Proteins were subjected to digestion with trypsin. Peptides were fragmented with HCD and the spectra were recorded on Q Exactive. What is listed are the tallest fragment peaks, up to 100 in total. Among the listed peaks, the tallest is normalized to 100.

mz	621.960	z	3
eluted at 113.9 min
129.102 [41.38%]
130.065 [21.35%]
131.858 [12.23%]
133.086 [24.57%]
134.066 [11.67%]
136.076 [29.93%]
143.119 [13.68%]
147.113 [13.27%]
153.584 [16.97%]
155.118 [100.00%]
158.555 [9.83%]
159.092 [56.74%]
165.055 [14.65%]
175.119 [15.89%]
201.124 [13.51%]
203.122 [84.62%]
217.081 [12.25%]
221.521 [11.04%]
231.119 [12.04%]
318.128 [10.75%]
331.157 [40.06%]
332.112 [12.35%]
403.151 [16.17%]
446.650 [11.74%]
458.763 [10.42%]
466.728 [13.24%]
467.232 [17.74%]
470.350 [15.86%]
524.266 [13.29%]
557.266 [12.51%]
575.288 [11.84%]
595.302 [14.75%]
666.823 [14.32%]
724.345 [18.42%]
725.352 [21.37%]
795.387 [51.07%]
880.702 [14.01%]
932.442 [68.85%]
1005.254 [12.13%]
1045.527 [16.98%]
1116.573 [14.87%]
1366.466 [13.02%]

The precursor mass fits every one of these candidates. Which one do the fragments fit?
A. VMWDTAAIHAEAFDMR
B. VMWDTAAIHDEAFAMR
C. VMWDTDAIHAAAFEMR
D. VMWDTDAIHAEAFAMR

Answer D: VMWDTDAIHAEAFAMR.

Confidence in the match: 99%
Identified fragments:
y2++	153.584
imm. W	159.092
y1+	175.119
a2+	203.122
internal DT	217.081
b2+	231.119
internal MW	318.128
internal DTD	332.112
y8++	466.728
y4+	524.266
y5+	595.302
y12++	666.823
y6+	724.345
y7+	795.387
y8+	932.442
y9+	1045.527
y10+	1116.573